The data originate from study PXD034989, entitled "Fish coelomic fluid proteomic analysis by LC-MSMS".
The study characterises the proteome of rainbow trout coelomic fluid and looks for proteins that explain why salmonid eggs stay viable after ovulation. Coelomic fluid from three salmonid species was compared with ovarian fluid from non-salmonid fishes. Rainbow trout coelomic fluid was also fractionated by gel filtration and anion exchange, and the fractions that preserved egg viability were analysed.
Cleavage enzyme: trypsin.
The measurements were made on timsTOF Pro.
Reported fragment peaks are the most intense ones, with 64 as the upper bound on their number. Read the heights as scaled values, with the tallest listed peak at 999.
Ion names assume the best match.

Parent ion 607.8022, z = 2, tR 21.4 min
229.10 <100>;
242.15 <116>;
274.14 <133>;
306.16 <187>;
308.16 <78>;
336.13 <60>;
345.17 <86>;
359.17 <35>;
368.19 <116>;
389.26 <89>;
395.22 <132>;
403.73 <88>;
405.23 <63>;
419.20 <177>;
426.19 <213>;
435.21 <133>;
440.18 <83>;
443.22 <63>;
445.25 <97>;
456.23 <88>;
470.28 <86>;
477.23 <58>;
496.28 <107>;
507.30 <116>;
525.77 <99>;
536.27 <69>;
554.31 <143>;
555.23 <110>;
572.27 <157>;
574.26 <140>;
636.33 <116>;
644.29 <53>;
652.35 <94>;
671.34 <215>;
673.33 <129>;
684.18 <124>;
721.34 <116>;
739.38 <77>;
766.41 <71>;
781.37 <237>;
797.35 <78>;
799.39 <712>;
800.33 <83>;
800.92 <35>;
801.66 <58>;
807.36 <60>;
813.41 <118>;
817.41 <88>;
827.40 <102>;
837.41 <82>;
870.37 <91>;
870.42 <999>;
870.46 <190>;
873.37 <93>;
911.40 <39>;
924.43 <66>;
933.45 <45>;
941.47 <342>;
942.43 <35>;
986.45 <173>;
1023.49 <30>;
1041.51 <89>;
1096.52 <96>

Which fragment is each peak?
y2 at 306.16 | y3 at 443.22 | y4 at 572.27 | y5 at 671.34 | y6 at 799.39 | y7 at 870.42 | y8 at 941.47 | b3 at 274.14 | b4 at 345.17 | y3-NH3 at 426.19 | y4-NH3 at 555.23 | y6-H2O at 781.37 | y8-NH3 at 924.43 | y9-NH3 at 1023.49

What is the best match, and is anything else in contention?
SSVAAQVEHMR
P(correct): 99%
Next best: n/a

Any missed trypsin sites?
Count: 0.

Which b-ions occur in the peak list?
b3 and b4.

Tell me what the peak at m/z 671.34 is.
What appears at m/z 671.34 is y5, namely the last 5 residues (VEHMR), charge 1+.

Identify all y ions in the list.
y2, y3, y4, y5, y6, y7 and y8.